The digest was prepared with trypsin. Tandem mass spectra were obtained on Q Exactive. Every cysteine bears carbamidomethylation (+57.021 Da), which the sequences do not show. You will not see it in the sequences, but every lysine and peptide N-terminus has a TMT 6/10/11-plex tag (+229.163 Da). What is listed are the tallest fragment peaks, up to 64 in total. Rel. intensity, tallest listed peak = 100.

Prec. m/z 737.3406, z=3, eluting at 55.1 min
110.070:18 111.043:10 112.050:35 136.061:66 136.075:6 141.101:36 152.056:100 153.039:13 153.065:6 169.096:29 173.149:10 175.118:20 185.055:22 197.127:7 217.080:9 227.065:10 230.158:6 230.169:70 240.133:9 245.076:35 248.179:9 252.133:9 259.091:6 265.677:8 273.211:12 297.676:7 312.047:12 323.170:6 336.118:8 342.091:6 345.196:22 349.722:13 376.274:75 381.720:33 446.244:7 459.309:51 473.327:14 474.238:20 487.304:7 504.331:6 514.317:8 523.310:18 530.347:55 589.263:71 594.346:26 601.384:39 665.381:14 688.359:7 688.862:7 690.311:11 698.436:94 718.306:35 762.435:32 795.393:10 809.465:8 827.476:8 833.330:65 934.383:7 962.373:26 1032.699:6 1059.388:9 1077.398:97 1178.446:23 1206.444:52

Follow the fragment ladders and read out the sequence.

The neutral mass calculated from the precursor m/z 737.3406 and charge 3+ is 2209.000 Da.

Reading the y ions from the C-terminus, with water plus a proton (19.018) as the start:
y1 376.274: +357.256 = K(+229.16)
y2 523.310: +147.036 = M(+15.99)
y3 594.346: +71.036 = A
y4 665.381: +71.035 = A
y5 762.435: +97.054 = P
MH+ exceeds the last y ion by 1447.57, corresponding to residues not identified by this step

b series from the N-terminal end, starting value H+ (1.007):
b1 345.196: +344.189 = D with the terminal +229.16
b2 474.238: +129.042 = E
b3 589.263: +115.025 = D
b4 718.306: +129.043 = E
b5 833.330: +115.024 = D
b6 962.373: +129.043 = E
b7 1077.398: +115.025 = D
b8 1206.444: +129.046 = E

Joining the ladders at b 1206.444 and y 762.435: 242.14 = perhaps E + L/I (order unknown)

Together the steps give DEDEDEDE[242.14 Da]PAAM[+15.9949]K, with each open stretch written as its mass.

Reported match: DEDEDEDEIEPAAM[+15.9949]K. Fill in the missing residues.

IE accounts for the 242.14 gap (calc. 242.127).
Peptide mass: 2208.999 Da (calculated).

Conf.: 0.99
What each peak is:
230.169 whole tag
240.133 int(PAA)
265.677 y3-CH4SO 2+
297.676 y3 2+
345.196 b1
349.722 y5-CH4SO 2+
376.274 y1
381.720 y5 2+
446.244 y6 2+
459.309 y2-CH4SO
474.238 b2
523.310 y2
530.347 y3-CH4SO
589.263 b3
594.346 y3
601.384 y4-CH4SO
665.381 y4
690.311 a4
698.436 y5-CH4SO
718.306 b4
762.435 y5
827.476 y6-CH4SO
833.330 b5
934.383 a6
962.373 b6
1059.388 b7-H2O
1077.398 b7
1178.446 a8
1206.444 b8